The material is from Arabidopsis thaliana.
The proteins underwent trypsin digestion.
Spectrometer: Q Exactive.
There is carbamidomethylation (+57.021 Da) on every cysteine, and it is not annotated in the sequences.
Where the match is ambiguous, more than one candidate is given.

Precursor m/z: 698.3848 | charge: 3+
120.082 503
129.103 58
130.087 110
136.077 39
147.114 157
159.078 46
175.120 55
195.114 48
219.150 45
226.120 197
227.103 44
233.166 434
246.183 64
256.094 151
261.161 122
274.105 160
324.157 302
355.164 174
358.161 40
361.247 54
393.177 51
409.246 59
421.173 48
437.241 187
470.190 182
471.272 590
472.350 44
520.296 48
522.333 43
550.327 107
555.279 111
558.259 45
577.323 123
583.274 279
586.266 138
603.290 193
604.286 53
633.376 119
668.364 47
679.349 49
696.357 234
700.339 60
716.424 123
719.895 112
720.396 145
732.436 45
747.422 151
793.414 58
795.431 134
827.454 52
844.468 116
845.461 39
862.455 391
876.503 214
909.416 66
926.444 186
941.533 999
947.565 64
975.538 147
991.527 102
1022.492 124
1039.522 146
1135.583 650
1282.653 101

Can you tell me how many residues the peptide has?
Residues: 18.

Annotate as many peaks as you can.
m/z 120.082: immonium F
m/z 129.103: y1-18
m/z 130.087: y1-17
m/z 147.114: y1
m/z 195.114: int PP
m/z 219.150: a2
m/z 226.120: int PQ
m/z 227.103: int PE
m/z 246.183: y2
m/z 324.157: int PPE
m/z 355.164: int PQE
m/z 358.161: int EDL
m/z 437.241: int PPEL
m/z 470.190: int PQED
m/z 471.272: y8^2
m/z 472.350: y4
m/z 550.327: int PPELI
m/z 583.274: int PQEDL
m/z 586.266: b5-17
m/z 603.290: b5
m/z 696.357: int PQEDLI
m/z 700.339: b6
m/z 716.424: y6
m/z 827.454: y7-17
m/z 844.468: y7
m/z 909.416: b8-17
m/z 926.444: b8
m/z 941.533: y8
m/z 1022.492: b9-17
m/z 1039.522: b9
m/z 1135.583: b10-17

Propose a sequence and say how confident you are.
FVQNNPPELIPQEDLIVK
Estimated confidence: 99%
Other contenders: -

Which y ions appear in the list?
y1, y2, y4, y6, y7 and y8.

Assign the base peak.
The peak at m/z 941.533 is y8: the last 8 residues (PQEDLIVK), charge 1+.

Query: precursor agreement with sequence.
Since the calculated m/z is 698.3808, the error works out to +5.8 ppm.

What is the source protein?
Acetylornithine deacetylase (At4g17830, Q9C5C4), residues 33 to 50; it is shared, with other genes numbering 3.